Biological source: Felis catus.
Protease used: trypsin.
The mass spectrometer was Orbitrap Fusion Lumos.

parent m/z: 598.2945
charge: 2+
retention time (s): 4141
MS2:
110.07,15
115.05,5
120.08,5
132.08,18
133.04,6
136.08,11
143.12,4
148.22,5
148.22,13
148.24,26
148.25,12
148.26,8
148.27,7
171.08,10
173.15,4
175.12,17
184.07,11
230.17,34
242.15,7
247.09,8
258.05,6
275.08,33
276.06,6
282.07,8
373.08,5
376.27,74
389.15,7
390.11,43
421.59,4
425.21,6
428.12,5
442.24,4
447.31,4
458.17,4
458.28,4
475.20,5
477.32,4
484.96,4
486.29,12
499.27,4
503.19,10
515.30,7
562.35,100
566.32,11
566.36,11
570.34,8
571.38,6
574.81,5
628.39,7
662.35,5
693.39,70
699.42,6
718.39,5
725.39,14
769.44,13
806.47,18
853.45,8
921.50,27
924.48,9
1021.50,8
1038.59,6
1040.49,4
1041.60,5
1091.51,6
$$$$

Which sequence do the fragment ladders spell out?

Neutral precursor mass: 1194.574 Da, from m/z 598.2945 at charge 2+.

y series, read from the C-terminus, starting from water plus a proton (19.018):
y1 376.27: +357.25 = K(+229.16)
y2 562.35: +186.08 = W
y3 693.39: +131.04 = M
y4 806.47: +113.08 = L/I
y5 921.50: +115.03 = D
Delta (MH+ - last y): 274.08 = maybe C(+57.02) + N; order not shown

b ions in order from the N-terminus, measured from a proton (1.007):
b2 275.08: +274.07 = maybe C(+57.02) + N; order not shown
b3 390.11: +115.03 = D
b4 503.19: +113.08 = L/I
From the last b ion to the whole peptide (MH+ - H2O): 674.38 = a gap, left open

Partial sequence: [274.07]DLMWK[+229.1629]. L stands for leucine or isoleucine, which have the same mass.

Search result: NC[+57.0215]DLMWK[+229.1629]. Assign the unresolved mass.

- NC[+57.0215]: calculated 274.074, observed 274.07
Whole peptide: calculated 1194.573 Da, measured 1194.574.

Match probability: 0.98
Identified fragments: 376.27 [y1+], 562.35 [y2+], 693.39 [y3+], 806.47 [y4+], 921.50 [y5+], 275.08 [b2+], 390.11 [b3+], 503.19 [b4+], 258.05 [b2-NH3+], 373.08 [b3-NH3+], 247.09 [a2+], 475.20 [a4+], 276.06 [int C[+57.0215]D], 389.15 [int C[+57.0215]DL], 133.04 [imm(C(cam))], 230.17 [cleaved tag]